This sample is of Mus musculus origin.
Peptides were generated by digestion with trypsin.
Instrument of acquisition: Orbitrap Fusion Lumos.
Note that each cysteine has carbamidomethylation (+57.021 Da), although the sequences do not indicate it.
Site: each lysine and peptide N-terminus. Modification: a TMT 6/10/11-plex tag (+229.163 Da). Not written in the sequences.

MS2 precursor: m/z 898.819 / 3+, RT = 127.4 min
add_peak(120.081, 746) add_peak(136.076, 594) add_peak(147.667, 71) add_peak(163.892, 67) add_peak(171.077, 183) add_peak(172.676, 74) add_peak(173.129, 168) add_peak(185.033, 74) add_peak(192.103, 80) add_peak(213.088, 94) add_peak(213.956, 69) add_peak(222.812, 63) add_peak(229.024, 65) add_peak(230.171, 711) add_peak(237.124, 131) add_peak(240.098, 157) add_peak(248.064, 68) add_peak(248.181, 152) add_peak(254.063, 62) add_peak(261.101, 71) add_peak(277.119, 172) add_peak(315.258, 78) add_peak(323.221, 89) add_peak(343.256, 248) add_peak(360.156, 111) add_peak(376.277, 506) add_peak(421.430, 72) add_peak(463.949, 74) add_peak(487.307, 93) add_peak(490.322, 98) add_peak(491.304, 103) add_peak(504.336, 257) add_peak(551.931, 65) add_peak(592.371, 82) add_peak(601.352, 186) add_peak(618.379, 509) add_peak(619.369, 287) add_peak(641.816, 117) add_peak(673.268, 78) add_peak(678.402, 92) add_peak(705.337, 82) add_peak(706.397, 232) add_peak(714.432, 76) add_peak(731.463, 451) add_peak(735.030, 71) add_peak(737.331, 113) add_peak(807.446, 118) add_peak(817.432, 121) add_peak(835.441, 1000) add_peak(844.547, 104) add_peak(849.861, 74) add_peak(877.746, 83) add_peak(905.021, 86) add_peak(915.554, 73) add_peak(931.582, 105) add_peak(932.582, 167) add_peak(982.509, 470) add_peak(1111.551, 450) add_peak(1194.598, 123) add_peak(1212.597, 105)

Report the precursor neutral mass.
Mass (neutral) 2693.435 Da, computed as (m/z − 1.00728) × 3.

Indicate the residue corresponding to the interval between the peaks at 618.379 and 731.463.
The separation is 113.084, consistent with leucine or isoleucine (L/I) at residue mass 113.084.

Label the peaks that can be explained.
376.277 [y1+]; 504.336 [y2+]; 618.379 [y3+]; 731.463 [y4+]; 844.547 [y5+]; 931.582 [y6+]; 343.256 [b1+]; 490.322 [b2+]; 619.369 [b3+]; 706.397 [b4+]; 835.441 [b5+]; 982.509 [b6+]; 1111.551 [b7+]; 1212.597 [b8+]; 487.307 [y2-NH3+]; 714.432 [y4-NH3+]; 601.352 [b3-H2O+]; 817.432 [b5-H2O+]; 1194.598 [b8-H2O+]; 315.258 [a1+]; 678.402 [a4+]; 807.446 [a5+]; 277.119 [internal FE]; 120.081 [immonium F]; 136.076 [immonium Y]; 230.171 [whole tag]

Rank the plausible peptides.
1. LFESEFETSSTYISILNQK | 99%

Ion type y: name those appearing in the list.
y1, y2, y3, y4, y5 and y6.

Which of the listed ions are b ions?
b1, b2, b3, b4, b5, b6, b7 and b8.

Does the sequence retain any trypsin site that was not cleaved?
No site was missed.

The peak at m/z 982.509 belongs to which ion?
The signal at m/z 982.509 corresponds to b6+, namely the first 6 residues (LFESEF), charge 1+.